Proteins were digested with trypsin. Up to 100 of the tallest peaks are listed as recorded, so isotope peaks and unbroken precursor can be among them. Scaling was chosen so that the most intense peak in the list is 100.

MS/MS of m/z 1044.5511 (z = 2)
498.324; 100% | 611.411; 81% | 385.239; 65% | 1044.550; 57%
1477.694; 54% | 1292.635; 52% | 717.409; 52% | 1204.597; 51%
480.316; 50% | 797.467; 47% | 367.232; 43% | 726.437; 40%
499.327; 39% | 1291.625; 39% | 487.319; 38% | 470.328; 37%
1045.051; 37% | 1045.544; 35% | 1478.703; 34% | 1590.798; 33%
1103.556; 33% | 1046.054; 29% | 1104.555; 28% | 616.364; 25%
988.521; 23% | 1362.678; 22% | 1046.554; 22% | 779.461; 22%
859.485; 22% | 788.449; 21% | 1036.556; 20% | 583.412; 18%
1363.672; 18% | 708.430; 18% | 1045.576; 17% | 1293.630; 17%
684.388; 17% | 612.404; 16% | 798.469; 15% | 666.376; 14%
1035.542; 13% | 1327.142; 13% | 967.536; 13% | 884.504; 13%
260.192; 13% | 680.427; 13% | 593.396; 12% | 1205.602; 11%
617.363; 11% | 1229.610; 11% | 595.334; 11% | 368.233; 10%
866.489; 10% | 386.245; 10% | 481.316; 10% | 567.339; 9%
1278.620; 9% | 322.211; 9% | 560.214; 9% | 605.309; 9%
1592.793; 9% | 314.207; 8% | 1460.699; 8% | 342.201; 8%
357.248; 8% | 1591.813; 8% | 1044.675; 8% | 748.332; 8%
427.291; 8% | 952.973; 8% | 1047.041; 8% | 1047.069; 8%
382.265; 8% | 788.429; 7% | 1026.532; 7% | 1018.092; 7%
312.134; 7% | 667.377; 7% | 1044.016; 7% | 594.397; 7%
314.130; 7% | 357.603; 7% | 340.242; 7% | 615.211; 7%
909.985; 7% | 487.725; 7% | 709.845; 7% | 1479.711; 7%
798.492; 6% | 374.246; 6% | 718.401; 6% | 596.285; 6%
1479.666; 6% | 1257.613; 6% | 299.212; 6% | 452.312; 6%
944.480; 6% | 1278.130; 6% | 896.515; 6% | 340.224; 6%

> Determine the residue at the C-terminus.
K, that is, lysine.

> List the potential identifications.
{"ALSLLLDASTDEAATENILK": "99%"}

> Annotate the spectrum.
{"498.324": "b5", "611.411": "b6", "385.239": "b4", "1044.550": "parent²⁺", "1477.694": "y14", "1292.635": "y12 iso1", "717.409": "y6", "1204.597": "y11", "480.316": "b5-H2O", "797.467": "b8", "367.232": "b4-H2O", "726.437": "b7", "499.327": "b5 iso1", "1291.625": "y12", "487.319": "y4", "470.328": "a5", "1045.051": "parent²⁺ iso1", "1045.544": "parent²⁺ iso2", "1478.703": "y14 iso1", "1590.798": "y15", "1103.556": "y10", "1046.054": "parent²⁺ iso3", "1104.555": "y10 iso1", "616.364": "y5", "988.521": "y9", "1362.678": "y13", "779.461": "b8-H2O", "859.485": "y8", "788.449": "y7", "583.412": "a6", "1363.672": "y13 iso1", "708.430": "b7-H2O", "1293.630": "y12 iso2", "798.469": "b8 iso1", "1035.542": "parent-H2O²⁺", "967.536": "b10-H2O", "884.504": "b9", "260.192": "y2", "593.396": "b6-H2O", "1205.602": "y11 iso1", "617.363": "y5 iso1", "1229.610": "b12", "368.233": "b4-H2O iso1", "866.489": "b9-H2O", "386.245": "b4 iso1", "481.316": "b5-H2O iso1", "314.207": "internal-LSL", "342.201": "internal-LLD", "357.248": "a4", "1591.813": "y15 iso1", "427.291": "internal-LSLL", "594.397": "b6-H2O iso1", "1479.711": "y14 iso2"}

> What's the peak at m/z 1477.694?
The m/z 1477.694 peak is y14, meaning the last 14 residues (DASTDEAATENILK), charge 1+.

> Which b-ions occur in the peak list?
b4, b5, b6, b7, b8, b9 and b12.

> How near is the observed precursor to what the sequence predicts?
The theoretical value, m/z 1044.5572, yields a relative error of -5.8 ppm.

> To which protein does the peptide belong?
Protein MON2 homolog (MON2, Q7Z3U7), residues 564 to 583.